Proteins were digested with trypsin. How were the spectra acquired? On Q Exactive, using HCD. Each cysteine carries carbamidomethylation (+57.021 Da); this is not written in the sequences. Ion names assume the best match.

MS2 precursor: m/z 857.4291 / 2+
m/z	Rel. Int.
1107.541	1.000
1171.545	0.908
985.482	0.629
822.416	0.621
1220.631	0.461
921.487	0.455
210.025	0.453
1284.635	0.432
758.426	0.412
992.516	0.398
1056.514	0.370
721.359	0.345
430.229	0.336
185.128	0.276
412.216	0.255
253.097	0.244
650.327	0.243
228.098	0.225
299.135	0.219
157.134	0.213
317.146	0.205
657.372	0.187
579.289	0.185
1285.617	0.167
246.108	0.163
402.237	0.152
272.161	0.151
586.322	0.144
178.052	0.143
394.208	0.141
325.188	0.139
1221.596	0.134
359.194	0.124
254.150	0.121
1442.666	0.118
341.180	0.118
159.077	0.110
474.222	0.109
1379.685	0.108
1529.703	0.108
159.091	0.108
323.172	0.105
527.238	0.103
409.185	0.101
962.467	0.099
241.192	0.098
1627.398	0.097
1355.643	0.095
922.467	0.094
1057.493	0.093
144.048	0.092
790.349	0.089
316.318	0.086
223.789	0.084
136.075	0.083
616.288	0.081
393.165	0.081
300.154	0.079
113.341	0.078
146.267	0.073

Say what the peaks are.
y3 +M[Oxidation]SR (409.185), y5 +AV (579.289), y6 +A (650.327), y7 +A (721.359), y8 +T (822.416), y9 +Y (985.482), y10 +A (1056.514), y11 +D (1171.545), y12 +I (1284.635), y13 +A (1355.643), y14 +S (1442.666), y15 +S (1529.703), b2 +LA (185.128), b3 +S (272.161), b4 +S (359.194), b5 +A (430.229), y7-64 (657.372), y10-64 (992.516), y11-64 (1107.541), y12-64 (1220.631), b3-18 (254.150), b4-18 (341.180), b5-18 (412.216), a2 (157.134), a5 (402.237), int. AS (159.077), int. ASS-18 (228.098), int. ASS (246.108), int. AID (300.154), int. ASSA (317.146), immonium Y (136.075)

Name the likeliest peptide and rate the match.
1) LASSAIDAYTAAAVM[Oxidation]SR | 0.99

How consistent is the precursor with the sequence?
The calculated m/z comes out at 857.4274, for an error of +1.9 ppm.